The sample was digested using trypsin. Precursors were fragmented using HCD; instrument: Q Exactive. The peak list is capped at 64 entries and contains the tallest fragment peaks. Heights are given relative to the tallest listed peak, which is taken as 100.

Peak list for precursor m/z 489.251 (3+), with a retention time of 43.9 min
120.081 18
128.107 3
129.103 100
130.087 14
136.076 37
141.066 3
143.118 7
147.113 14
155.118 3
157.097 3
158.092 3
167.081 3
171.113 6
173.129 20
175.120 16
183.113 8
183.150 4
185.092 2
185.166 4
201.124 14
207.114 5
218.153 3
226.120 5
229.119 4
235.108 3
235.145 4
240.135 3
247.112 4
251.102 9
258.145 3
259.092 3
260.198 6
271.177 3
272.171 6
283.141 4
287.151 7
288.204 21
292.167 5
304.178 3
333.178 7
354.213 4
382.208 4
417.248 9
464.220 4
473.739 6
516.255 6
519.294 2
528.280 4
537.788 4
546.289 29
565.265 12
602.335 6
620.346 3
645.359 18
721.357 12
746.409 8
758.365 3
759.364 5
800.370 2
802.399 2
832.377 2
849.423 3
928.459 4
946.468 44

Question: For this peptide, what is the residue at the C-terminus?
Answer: The residue is lysine (K).

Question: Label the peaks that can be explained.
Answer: 129.103 -> y1-H2O; 130.087 -> y1-NH3; 136.076 -> Imm-Y; 147.113 -> y1; 201.124 -> a2; 229.119 -> b2; 258.145 -> y2-H2O; 283.141 -> y5^2+; 333.178 -> y3; 354.213 -> internal-KPQ; 382.208 -> internal-PQGV; 464.220 -> y4; 473.739 -> y9^2+; 537.788 -> y10^2+; 565.265 -> y5; 721.357 -> y7; 832.377 -> y8-NH3; 849.423 -> y8; 928.459 -> y9-H2O; 946.468 -> y9

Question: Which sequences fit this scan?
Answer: IDYKPQGVTMGEK - near certain, 99%
Another precursor seems to contribute: KVAYGTTTVEEIR (3+, m/z 489.60): 175.120 -> y1; 288.204 -> y2; 417.248 -> y3; 519.294 -> b5; 546.289 -> y4; 620.346 -> b6; 645.359 -> y5; 746.409 -> y6